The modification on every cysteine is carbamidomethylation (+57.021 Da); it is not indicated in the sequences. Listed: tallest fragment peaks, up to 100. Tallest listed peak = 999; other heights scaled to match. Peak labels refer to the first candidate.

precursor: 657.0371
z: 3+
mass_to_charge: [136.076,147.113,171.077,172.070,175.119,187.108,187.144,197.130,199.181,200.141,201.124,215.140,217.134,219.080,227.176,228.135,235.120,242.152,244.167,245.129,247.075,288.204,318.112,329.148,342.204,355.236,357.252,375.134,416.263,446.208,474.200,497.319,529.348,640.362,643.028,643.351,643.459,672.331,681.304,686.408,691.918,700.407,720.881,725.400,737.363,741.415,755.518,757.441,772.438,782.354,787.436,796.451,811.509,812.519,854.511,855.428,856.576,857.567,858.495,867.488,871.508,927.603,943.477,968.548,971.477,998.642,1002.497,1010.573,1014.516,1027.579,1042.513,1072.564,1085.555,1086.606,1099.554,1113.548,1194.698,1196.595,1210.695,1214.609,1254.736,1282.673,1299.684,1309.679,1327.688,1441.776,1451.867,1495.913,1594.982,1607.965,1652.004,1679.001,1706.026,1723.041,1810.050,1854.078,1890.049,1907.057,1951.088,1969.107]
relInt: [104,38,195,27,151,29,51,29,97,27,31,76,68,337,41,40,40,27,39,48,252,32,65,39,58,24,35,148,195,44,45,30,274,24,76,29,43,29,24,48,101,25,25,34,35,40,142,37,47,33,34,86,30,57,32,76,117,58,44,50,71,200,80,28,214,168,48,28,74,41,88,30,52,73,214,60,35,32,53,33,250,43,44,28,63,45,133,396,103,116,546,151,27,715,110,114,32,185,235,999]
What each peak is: no assignments
Peptide call: unknown

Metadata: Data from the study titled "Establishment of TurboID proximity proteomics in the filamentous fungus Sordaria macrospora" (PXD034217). The sample is from Sordaria macrospora. Digestion of the proteins employed trypsin. Instrument of acquisition: Q Exactive HF. The software merged each recognised isotope cluster into one peak at charge 1.